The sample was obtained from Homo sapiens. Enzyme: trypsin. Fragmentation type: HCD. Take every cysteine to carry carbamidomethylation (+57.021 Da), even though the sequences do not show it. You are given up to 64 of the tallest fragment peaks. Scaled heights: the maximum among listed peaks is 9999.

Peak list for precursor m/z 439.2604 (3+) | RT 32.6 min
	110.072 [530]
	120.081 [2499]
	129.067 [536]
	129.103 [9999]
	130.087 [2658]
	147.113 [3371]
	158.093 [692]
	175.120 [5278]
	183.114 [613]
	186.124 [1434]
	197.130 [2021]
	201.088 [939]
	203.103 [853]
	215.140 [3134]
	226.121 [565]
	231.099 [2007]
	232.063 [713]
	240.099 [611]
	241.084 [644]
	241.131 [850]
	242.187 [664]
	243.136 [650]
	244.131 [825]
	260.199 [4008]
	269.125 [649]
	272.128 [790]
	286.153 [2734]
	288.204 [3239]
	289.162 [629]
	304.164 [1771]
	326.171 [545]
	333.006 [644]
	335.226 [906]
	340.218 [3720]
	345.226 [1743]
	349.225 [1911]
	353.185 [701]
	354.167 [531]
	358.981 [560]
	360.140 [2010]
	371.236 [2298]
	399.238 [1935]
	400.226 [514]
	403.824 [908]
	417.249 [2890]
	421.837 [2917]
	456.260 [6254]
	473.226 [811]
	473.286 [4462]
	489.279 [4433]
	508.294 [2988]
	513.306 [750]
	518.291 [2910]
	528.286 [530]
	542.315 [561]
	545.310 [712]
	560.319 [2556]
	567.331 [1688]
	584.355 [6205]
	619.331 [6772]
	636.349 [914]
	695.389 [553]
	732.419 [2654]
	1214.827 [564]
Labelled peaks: y1 at 147.113, y2 at 260.199, y4 at 518.291, y5 at 619.331, y6 at 732.419, b2 at 286.153, b3 at 399.238, b4 at 456.260, b5 at 584.355, b6++ at 349.225, y1-H2O at 129.103, y1-NH3 at 130.087, y2-H2O at 242.187, b2-NH3 at 269.125, b5-NH3 at 567.331, b6-H2O++ at 340.218, int TEE at 360.140, int LTEE at 473.226
Top hit: REIGKLTEELK (confidence 99%)
PTMs: none
Intensity explained: 48%
Backbone bonds with an ion: 8 of 10
Protein match: Basic leucine zipper transcriptional factor ATF-like 3 (BATF3, Q9NR55)
Residues: 79-89
Species: Homo sapiens
Neutral mass: 1314.759 Da
Order taken from the database: R1-E2